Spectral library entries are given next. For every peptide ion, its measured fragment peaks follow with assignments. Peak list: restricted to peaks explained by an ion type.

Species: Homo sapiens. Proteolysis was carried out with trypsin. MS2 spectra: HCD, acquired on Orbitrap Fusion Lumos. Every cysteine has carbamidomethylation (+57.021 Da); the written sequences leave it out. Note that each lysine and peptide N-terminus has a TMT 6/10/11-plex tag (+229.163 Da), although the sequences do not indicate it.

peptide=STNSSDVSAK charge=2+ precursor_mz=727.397
230.17(875) <intact tag>
289.21(145) <a1>
317.20(162) <b1>
376.28(388) <y1>
390.26(69) <a2>
418.25(125) <b2>
447.31(245) <y2>
532.29(142) <b3>
534.34(430) <y3>
619.32(141) <b4>
633.41(468) <y4>
706.36(94) <b5>
718.40(313) <precursor-18(2+)>
718.89(158) <precursor-17(2+)>
748.44(109) <y5>
803.37(89) <b6-18>
821.38(1000) <b6>
835.47(160) <y6>
920.45(248) <b7>
922.50(159) <y7>
1007.48(217) <b8>
1036.54(165) <y8>
1078.53(112) <b9>
1137.60(126) <y9>
Assignment confidence: high

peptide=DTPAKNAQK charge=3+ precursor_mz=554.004
230.17(1000) <intact tag>
345.20(421) <b1>
376.28(432) <y1>
418.25(135) <a2>
446.25(185) <b2>
486.30(145) <b5(2+)>
504.34(124) <y2>
526.36(171) <int PAK>
543.32(135) <b6(2+)>
548.00(131) <precursor-18(3+)>
548.33(328) <precursor-17(3+)>
578.84(138) <b7(2+)>
607.89(516) <y7(2+)>
614.34(69) <b4>
642.87(153) <b8(2+)>
658.41(586) <y8(2+)>
689.41(176) <y4>
Assignment confidence: high

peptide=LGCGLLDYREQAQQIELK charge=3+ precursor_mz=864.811
136.07(119) <immonium Y>
230.17(644) <intact tag>
315.26(99) <a1>
343.25(173) <b1>
376.27(317) <y1>
400.27(53) <b2>
489.36(273) <y2>
617.32(56) <b4>
618.40(146) <y3>
695.35(50) <b10-17(2+)>
730.41(82) <b5>
731.48(91) <y4>
817.95(738) <y11(2+)>
818.45(1000) <y11(2+) 13C>
843.49(76) <b6>
867.44(62) <b13(2+)>
958.52(619) <b7>
1052.53(85) <b16(2+)>
1053.03(141) <b16(2+) 13C>
1058.62(55) <y7>
1125.59(67) <y17(2+)>
1126.09(164) <y17(2+) 13C>
Assignment confidence: high